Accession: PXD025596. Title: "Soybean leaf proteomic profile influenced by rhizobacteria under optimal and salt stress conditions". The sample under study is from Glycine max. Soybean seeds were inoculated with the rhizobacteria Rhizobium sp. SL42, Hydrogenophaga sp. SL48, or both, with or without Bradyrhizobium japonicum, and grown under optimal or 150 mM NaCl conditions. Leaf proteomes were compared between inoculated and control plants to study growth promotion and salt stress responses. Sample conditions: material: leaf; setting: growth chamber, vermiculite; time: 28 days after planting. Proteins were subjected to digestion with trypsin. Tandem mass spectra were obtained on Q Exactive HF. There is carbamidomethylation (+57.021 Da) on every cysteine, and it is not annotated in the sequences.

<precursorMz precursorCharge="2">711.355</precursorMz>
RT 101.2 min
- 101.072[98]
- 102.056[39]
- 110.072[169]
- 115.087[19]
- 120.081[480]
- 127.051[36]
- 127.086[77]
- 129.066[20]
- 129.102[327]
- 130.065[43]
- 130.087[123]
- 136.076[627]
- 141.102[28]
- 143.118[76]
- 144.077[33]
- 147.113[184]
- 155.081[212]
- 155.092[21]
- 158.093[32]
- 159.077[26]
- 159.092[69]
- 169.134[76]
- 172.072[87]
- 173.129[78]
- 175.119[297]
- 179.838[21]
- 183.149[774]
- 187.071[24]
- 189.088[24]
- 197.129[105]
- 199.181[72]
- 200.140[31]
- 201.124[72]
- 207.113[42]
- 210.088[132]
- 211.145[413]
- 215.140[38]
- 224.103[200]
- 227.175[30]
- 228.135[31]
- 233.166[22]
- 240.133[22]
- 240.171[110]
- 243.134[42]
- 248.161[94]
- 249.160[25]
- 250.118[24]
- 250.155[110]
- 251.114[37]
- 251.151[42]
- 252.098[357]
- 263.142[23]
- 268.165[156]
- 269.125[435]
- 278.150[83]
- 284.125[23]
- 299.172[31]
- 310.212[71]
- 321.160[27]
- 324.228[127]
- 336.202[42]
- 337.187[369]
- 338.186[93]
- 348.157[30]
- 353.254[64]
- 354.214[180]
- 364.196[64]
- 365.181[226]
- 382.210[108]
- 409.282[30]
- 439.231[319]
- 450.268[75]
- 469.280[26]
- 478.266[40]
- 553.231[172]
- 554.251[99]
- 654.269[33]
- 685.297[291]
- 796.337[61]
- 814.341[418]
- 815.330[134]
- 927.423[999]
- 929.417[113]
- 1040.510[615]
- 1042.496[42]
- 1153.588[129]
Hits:
1) NGPLILEMDTYR, probability 50%
2) NGPIILEMDTYR, probability 50%
Mass alone cannot separate the I and L versions.
Interpreted peaks (top candidate): 175.119 -> y1; 338.186 -> y2; 439.231 -> y3; 554.251 -> y4; 685.297 -> y5; 814.341 -> y6; 927.423 -> y7; 1040.510 -> y8; 1153.588 -> y9; 172.072 -> b2; 269.125 -> b3; 382.210 -> b4; 158.093 -> y1-NH3; 321.160 -> y2-NH3; 796.337 -> y6-H2O; 251.114 -> b3-H2O; 252.098 -> b3-NH3; 364.196 -> b4-H2O; 365.181 -> b4-NH3; 478.266 -> b5-NH3; 144.077 -> a2; 354.214 -> a4; 127.086 -> internal GP-CO; 155.081 -> internal GP; 183.149 -> internal PL-CO; 199.181 -> internal LI-CO; 211.145 -> internal PL; 215.140 -> internal LE-CO; 227.175 -> internal LI; 243.134 -> internal LE; 268.165 -> internal GPL; 324.228 -> internal PLI; 102.056 -> E immonium; 136.076 -> Y immonium